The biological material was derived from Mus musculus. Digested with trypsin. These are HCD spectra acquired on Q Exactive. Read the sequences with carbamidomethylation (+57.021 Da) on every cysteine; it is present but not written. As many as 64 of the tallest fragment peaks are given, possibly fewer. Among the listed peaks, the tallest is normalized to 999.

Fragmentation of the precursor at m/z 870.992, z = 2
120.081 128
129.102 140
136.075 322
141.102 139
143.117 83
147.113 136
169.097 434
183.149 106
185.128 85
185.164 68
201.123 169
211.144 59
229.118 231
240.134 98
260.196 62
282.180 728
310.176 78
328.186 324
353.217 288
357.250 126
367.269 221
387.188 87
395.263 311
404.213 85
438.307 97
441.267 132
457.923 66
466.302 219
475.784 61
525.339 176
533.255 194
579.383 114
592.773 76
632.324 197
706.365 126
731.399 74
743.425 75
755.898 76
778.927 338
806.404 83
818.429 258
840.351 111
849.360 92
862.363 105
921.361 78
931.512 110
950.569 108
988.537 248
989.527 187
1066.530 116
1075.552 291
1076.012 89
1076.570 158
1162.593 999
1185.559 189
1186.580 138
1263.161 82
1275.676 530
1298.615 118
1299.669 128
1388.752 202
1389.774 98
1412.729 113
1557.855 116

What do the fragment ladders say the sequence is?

The precursor has m/z 870.992 and charge 2+, which gives a neutral mass of 1739.969 Da.

y series | from C-terminus | start H2O + H+ (19.018):
y1 147.113: +128.095 = K
y3 404.213: +257.100 = maybe A + W, or C(+57.02) + P, or E + Q; order not shown
y4 533.255: +129.042 = E
y5 632.324: +99.069 = V
y6 731.399: +99.075 = V
y7 818.429: +87.030 = S
y8 931.512: +113.083 = L/I
y9 988.537: +57.025 = G
y10 1075.552: +87.015 = S
y11 1162.593: +87.041 = S
y12 1275.676: +113.083 = L/I
y13 1388.752: +113.076 = L/I
Whole peptide (MH+) minus the last y ion: 352.22 = an unread stretch

b series, read from the N-terminus, starting from a proton (1.007):
b2 185.128: +184.121 = maybe A + L/I; order not shown
b3 282.180: +97.052 = P
b4 353.217: +71.037 = A
b5 466.302: +113.085 = L/I
b6 579.383: +113.081 = L/I

Putting the steps together: [184.121 Da]PALLSSGLSVVE[257.100 Da]K. This is not a full sequence. Each L may be isoleucine.

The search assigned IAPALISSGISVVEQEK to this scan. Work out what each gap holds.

The gap of 184.121 is IA, calculated 184.121.
The gap of 257.100 is QE, calculated 257.101.
Total: 1739.967 Da calculated, 1739.969 Da from the precursor.

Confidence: 99%
Fragment matches:
129.10	y1-H2O
141.10	int(AP-CO)
147.11	y1
169.10	int(AP)
185.13	b2
201.12	int(IS)
229.12	int(VE)
240.13	int(APA)
282.18	b3
310.18	int(VVE-H2O)
328.19	int(VVE)
353.22	b4
387.19	y3-NH3
395.26	int(PALI)
404.21	y3
438.31	a5
466.30	b5
533.26	y4
579.38	b6
632.32	y5
731.40	y6
778.93	y15 2+
818.43	y7
931.51	y8
988.54	y9
1075.55	y10
1162.59	y11
1275.68	y12
1388.75	y13